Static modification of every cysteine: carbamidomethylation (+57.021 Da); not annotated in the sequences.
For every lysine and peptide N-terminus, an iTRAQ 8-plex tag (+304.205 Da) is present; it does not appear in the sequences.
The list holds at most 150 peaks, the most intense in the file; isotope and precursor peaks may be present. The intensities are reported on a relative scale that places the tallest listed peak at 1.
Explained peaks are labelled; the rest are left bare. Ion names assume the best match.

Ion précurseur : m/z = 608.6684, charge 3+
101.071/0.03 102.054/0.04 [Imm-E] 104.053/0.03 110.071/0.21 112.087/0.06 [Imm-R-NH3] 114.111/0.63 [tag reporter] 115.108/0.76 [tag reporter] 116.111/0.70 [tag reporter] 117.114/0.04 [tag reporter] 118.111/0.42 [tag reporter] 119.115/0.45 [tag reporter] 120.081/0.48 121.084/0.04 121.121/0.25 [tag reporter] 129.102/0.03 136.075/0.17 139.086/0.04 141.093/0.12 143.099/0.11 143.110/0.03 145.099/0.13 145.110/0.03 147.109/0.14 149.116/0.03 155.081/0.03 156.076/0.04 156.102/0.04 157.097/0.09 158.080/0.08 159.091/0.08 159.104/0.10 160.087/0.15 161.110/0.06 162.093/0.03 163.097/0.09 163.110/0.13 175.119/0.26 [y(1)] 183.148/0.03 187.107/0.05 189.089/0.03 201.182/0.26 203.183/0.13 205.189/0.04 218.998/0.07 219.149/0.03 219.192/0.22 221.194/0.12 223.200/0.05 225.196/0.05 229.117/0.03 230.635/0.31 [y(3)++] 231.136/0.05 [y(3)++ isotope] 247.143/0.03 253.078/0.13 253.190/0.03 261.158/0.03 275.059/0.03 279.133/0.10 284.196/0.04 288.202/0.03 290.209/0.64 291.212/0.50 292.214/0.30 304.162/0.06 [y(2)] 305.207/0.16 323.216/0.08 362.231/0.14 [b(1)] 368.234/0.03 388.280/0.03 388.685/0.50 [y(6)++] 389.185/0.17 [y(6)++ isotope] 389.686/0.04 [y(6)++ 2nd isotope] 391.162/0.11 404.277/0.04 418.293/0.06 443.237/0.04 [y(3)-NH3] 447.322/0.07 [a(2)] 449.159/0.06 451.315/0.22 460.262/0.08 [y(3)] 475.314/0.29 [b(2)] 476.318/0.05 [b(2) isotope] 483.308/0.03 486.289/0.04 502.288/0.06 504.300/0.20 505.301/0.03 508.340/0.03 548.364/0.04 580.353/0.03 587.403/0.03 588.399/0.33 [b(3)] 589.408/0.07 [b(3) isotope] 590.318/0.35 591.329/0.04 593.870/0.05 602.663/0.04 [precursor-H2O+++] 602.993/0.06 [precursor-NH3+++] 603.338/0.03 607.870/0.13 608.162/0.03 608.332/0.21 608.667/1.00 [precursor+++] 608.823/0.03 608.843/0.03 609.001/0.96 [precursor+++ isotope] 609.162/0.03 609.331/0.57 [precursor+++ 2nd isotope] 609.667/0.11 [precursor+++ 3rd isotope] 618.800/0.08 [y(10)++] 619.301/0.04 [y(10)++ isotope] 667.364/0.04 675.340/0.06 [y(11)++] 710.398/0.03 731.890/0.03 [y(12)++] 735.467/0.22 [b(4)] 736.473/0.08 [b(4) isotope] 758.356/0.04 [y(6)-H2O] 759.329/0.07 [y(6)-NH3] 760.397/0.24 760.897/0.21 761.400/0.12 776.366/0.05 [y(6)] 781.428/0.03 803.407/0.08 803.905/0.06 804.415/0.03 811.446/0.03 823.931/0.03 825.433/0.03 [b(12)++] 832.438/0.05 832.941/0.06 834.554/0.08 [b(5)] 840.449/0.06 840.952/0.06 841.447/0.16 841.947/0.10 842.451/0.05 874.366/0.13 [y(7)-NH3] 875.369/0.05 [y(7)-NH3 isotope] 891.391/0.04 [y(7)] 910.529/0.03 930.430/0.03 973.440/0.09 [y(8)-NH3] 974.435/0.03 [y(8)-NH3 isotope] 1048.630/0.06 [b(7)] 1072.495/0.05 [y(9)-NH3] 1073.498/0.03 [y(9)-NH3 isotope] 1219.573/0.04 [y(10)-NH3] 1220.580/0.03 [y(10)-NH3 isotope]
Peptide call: GLIFVVDSNDRER
Estimated probability: 0.99
Mods: only the fixed ones; Monoisotopic mass: 1822.9844 Da; Explained intensity: 52%; Protein: small monomeric GTPase (C7M84_010492, A0A3R7MW78); Location: 154-166; Species: Penaeus vannamei; Measured neutral mass: 1822.983 Da; Termini: one end was not made by the enzyme

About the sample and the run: The sample originates from Penaeus vannamei. Sample details: material: hepatopancreas; treatment: white spot syndrome virus infection; time: 12 h post infection. The sample was digested using trypsin. Which instrument? Q Exactive HF.